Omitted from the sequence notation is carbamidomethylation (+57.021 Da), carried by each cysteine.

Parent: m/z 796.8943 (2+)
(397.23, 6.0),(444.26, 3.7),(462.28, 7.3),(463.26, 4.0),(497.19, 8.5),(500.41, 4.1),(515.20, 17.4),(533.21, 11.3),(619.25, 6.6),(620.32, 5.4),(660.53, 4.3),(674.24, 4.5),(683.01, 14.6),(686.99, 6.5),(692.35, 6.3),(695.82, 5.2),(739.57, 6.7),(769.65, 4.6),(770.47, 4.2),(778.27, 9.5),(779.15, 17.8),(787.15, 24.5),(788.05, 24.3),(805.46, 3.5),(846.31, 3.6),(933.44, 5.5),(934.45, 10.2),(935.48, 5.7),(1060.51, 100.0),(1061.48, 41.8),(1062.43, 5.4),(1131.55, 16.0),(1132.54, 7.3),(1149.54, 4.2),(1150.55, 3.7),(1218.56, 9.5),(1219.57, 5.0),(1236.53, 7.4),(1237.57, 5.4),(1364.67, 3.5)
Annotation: 444.26 -> b5-H2O, 462.28 -> b5, 515.20 -> b6-H2O, 533.21 -> b6, 660.53 -> y13^2, 674.24 -> y6-H2O, 692.35 -> y6, 695.82 -> y14^2, 805.46 -> y7, 1060.51 -> y10, 1061.48 -> y10 isotope, 1131.55 -> y11, 1132.54 -> y11 isotope, 1218.56 -> y12, 1219.57 -> y12 isotope
Best match: AMATSAPSALTDSELK (prob. 0.90)
Mods: none
Formula: C66H113N17O26S
Theoretical neutral mass: 1591.7763 Da
Error: -1.4 ppm
Intensity explained: 55%
Bond coverage: 7 of 15
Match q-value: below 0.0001
Precursor neutral mass: 1591.774 Da
Order not fixed by the main ion series: A1-M2, P7-A9, T11-K16

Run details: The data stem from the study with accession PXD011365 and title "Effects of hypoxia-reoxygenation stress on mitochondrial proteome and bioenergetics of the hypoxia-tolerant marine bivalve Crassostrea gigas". The sample comes from Magallana gigas. Sample conditions: material: gill mitochondria; extract: phosphoprotein-enriched mitochondrial proteins. Cleavage enzyme: trypsin. Fragment m/z values are accurate only to about 0.5.